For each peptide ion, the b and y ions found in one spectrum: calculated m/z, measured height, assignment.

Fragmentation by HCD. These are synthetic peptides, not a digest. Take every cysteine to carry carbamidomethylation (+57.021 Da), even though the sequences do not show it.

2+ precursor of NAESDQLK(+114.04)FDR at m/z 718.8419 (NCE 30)
* 1122.55 -> 100 y8;
* 437.21 -> 56 y3;
* 186.09 -> 55 b2;
* 679.35 -> 55 y4;
* 1251.60 -> 46 y9;
* 315.13 -> 38 b3;
* 792.44 -> 37 y5;
* 1035.52 -> 35 y7;
* 920.49 -> 31 y6;
* 175.12 -> 23 y1;
* 290.15 -> 18 y2;
* 661.82 -> 18 y10++;
* 626.30 -> 10 y9++;
* 561.78 -> 8 y8++;
* 402.16 -> 6 b4;
* 517.19 -> 5 b5;
* 1000.47 -> 5 b8;
* 645.25 -> 4 b6;
* 758.33 -> 4 b7;
* 518.26 -> 3 y7++;
* 1322.63 -> 2 y10;
* 460.75 -> 1 y6++;
* 1262.56 -> 1 b10

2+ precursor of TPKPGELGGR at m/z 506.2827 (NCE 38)
* 685.36 -> 100 y7;
* 813.46 -> 11 y8;
* 407.23 -> 9 y8++;
* 588.31 -> 9 y6;
* 343.19 -> 8 y7++;
* 199.11 -> 7 b2;
* 402.25 -> 7 y4;
* 327.20 -> 5 b3;
* 175.12 -> 2 y1;
* 289.16 -> 2 y3;
* 455.76 -> 2 y9++;
* 531.29 -> 1 y5;
* 910.51 -> 1 y9

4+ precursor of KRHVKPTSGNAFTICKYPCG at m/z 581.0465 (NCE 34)
* 588.83 -> 100 b11++;
* 333.12 -> 74 y3;
* 553.31 -> 38 b10++;
* 662.37 -> 33 b12++;
* 784.31 -> 30 y6;
* 236.07 -> 27 y2;
* 712.89 -> 26 b13++;
* 496.19 -> 24 y4;
* 649.43 -> 19 b5;
* 325.22 -> 15 b5++;
* 521.33 -> 15 b4;
* 475.60 -> 12 b13+++;
* 624.28 -> 12 y5;
* 285.20 -> 7 b2;
* 897.40 -> 7 y7;
* 769.43 -> 6 b14++;
* 392.66 -> 5 y6++;
* 392.89 -> 5 b11+++;
* 449.20 -> 5 y7++;
* 998.44 -> 5 y8;
* 424.27 -> 3 b7++;
* 496.29 -> 3 b9++;
* 663.69 -> 3 b17+++;
* 849.45 -> 3 b15++;
* 373.74 -> 2 b6++;
* 422.26 -> 2 b3;
* 467.78 -> 2 b8++;
* 369.21 -> 1 b10+++;
* 913.50 -> 1 b16++

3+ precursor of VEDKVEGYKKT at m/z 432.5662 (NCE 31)
* 598.81 -> 100 y10++;
* 534.29 -> 93 y9++;
* 476.78 -> 34 y8++;
* 229.12 -> 32 b2;
* 248.16 -> 17 y2;
* 376.26 -> 17 y3;
* 344.15 -> 16 b3;
* 952.55 -> 7 y8

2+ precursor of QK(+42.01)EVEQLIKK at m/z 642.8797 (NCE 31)
* 986.59 -> 100 y8;
* 275.21 -> 93 y2;
* 758.48 -> 74 y6;
* 857.55 -> 64 y7;
* 147.11 -> 54 y1;
* 388.29 -> 33 y3;
* 299.17 -> 31 b2;
* 629.43 -> 31 y5;
* 501.38 -> 21 y4;
* 578.85 -> 19 y9++;
* 569.83 -> 16 b9++;
* 428.21 -> 14 b3;
* 897.47 -> 11 b7;
* 656.33 -> 9 b5;
* 784.38 -> 8 b6;
* 493.80 -> 5 y8++;
* 527.28 -> 5 b4;
* 1010.55 -> 5 b8;
* 429.28 -> 4 y7++;
* 392.70 -> 2 b6++

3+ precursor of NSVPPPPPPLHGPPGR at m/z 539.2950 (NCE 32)
* 561.31 -> 100 y11++;
* 512.79 -> 69 y10++;
* 464.26 -> 47 y9++;
* 609.84 -> 46 y12++;
* 658.37 -> 26 y13++;
* 1121.62 -> 25 y11;
* 301.15 -> 20 b3;
* 1024.57 -> 19 y10;
* 927.52 -> 17 y9;
* 483.27 -> 15 y5;
* 202.08 -> 13 b2;
* 310.67 -> 10 y6++;
* 426.25 -> 5 y4;
* 830.46 -> 5 y8;
* 415.74 -> 4 y8++;
* 620.33 -> 4 y6;
* 329.19 -> 2 y3;
* 175.12 -> 1 y1;
* 1218.67 -> 1 y12